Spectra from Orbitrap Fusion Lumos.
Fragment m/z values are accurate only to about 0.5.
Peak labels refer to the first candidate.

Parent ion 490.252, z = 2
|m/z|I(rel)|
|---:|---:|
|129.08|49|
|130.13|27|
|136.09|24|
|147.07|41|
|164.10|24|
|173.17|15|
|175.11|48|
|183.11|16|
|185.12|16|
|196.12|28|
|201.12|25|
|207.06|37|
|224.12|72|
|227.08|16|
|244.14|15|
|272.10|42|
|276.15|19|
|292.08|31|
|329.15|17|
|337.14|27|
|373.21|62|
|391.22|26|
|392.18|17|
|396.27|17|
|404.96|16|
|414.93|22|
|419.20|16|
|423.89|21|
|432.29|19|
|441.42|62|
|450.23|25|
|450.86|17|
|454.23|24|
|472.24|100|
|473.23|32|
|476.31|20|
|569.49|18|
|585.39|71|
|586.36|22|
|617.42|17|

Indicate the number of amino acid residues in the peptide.
Residues: 8.

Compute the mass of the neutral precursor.
978.489 Da, obtained as 2 × (m/z − 1.00728).

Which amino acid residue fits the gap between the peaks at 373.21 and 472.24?
Gap: 99.03 | Match: valine (V) | Residue mass: 99.07

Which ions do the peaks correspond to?
y1+ +R: 175.11
y2+ +P: 272.10
y3+ +T: 373.21
y4+ +V: 472.24
y5+ +L: 585.39
y4-H2O+: 454.23
b2-H3PO4+: 183.11
precursor-H3PO4++: 441.42
y4+ isotope: 473.23
y5+ isotope: 586.36

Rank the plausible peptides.
LS[Phospho]NLVTPR [0.99]